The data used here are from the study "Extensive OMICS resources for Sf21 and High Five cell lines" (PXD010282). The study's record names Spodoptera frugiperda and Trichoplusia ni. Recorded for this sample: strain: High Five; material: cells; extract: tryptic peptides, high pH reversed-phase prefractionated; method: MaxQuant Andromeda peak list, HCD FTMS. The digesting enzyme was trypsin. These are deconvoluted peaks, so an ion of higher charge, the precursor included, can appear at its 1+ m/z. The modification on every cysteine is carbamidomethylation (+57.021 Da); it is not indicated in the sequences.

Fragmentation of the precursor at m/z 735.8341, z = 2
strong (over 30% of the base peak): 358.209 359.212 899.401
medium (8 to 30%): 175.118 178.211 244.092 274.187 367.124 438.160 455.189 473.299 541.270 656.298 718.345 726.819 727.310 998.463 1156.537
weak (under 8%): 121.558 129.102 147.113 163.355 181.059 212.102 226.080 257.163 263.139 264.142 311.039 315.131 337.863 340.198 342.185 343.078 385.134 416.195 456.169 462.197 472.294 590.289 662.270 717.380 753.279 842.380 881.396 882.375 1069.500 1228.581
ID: QDASAVGWDHQEK
Confidence: 0.99
PTMs: none | Chemical formula: C62H91N19O23 | Monoisotopic mass: 1469.6535 Da | Error: +0.1 ppm | Share of listed intensity explained: 36% | Bonds covered: 9 of 12 | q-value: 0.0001 | Order taken from the database: Q1-D2, H10-E12
Fragment ions:
* 129.102 = y_1-H2O
* 147.113 = y_1
* 226.080 = b_2-H2O
* 244.092 = b_2
* 315.131 = b_3
* 385.134 = b_4-NH3
* 455.189 = b_5-H2O
* 456.169 = b_5-NH3
* 541.270 = y_4
* 656.298 = y_5
* 726.819 = parent-H2O++
* 727.310 = parent-NH3++
* 842.380 = y_6
* 881.396 = y_7-H2O
* 882.375 = y_7-NH3
* 899.401 = y_7
* 998.463 = y_8
* 1069.500 = y_9
* 1156.537 = y_10